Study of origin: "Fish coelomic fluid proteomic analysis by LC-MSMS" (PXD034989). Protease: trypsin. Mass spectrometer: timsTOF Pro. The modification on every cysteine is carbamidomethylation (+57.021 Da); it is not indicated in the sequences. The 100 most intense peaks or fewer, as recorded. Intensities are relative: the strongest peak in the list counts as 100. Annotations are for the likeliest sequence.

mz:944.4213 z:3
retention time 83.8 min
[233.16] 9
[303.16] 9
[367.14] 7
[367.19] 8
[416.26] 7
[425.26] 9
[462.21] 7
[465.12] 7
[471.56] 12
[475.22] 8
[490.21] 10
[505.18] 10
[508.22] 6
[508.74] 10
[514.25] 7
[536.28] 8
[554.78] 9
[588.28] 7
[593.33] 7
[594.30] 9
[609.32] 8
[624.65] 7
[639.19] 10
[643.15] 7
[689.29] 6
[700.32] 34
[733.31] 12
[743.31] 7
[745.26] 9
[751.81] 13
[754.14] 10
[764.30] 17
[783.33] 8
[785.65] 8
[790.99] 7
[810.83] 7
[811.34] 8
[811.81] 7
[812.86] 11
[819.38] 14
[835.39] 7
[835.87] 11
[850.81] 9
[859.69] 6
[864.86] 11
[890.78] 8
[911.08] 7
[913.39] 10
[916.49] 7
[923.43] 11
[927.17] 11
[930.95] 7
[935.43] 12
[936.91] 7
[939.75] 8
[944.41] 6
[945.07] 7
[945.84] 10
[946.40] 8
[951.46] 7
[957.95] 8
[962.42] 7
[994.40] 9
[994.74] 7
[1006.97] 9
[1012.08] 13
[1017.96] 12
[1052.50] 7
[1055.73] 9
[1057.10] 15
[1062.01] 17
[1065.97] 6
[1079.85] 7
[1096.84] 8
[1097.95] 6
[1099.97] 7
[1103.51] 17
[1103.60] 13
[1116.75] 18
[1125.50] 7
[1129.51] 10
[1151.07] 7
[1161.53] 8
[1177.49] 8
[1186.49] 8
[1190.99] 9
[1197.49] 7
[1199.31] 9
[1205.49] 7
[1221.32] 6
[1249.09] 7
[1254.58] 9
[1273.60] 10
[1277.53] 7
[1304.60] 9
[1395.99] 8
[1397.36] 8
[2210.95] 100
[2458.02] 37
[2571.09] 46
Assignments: 425.26 -> y(3), 508.74 -> y(8)²⁺, 1103.51 -> y(9), 2210.95 -> y(18), 2458.02 -> y(20), 2571.09 -> y(21), 1177.49 -> y(19)-NH3²⁺, 1277.53 -> y(21)-NH3²⁺, 475.22 -> internal LVM(+15.99)D
Putative peptide: FLLSCPDCLVM(+15.99)DFNSTM(+15.99)DEVHIR
Match confidence: very likely, 90%
Other candidates: none close
Modifications: oxidation on M11 and oxidation on M17
Cleavages seen: 6 of 22
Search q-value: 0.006
Observed mass: 2830.242 Da